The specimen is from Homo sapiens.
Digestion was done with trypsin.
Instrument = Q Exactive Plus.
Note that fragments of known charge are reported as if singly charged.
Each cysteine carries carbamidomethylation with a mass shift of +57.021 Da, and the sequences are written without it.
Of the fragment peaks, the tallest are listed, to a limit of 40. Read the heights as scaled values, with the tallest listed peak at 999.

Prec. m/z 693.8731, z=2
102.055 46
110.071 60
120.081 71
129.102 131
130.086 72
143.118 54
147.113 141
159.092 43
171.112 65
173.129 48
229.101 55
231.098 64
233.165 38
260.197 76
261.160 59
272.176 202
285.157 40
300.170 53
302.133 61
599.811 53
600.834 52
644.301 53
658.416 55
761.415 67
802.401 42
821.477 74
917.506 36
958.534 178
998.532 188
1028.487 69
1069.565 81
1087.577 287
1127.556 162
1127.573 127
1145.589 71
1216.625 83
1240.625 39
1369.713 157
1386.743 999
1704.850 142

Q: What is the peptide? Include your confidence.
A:
#1 WIEHYGEIVIK: 99%

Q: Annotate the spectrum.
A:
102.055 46 E immonium
110.071 60 H immonium
120.081 71 ?
129.102 131 y1-H2O
130.086 72 y1-NH3
143.118 54 ?
147.113 141 y1
159.092 43 W immonium
171.112 65 ?
173.129 48 ?
229.101 55 ?
231.098 64 ?
233.165 38 ?
260.197 76 y2
261.160 59 ?
272.176 202 a2
285.157 40 ?
300.170 53 b2
302.133 61 ?
599.811 53 ?
600.834 52 y10 2+
644.301 53 ?
658.416 55 y6
761.415 67 ?
802.401 42 ?
821.477 74 y7
917.506 36 ?
958.534 178 y8
998.532 188 ?
1028.487 69 b8
1069.565 81 y9-H2O
1087.577 287 y9
1127.556 162 b9
1127.573 127 ?
1145.589 71 ?
1216.625 83 ?
1240.625 39 b10
1369.713 157 ?
1386.743 999 prec
1704.850 142 ?

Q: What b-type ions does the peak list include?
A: b2, b8, b9 and b10.

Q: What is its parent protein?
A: Oxysterol-binding protein-related protein 3 (OSBPL3, Q9H4L5), residues 699 to 709.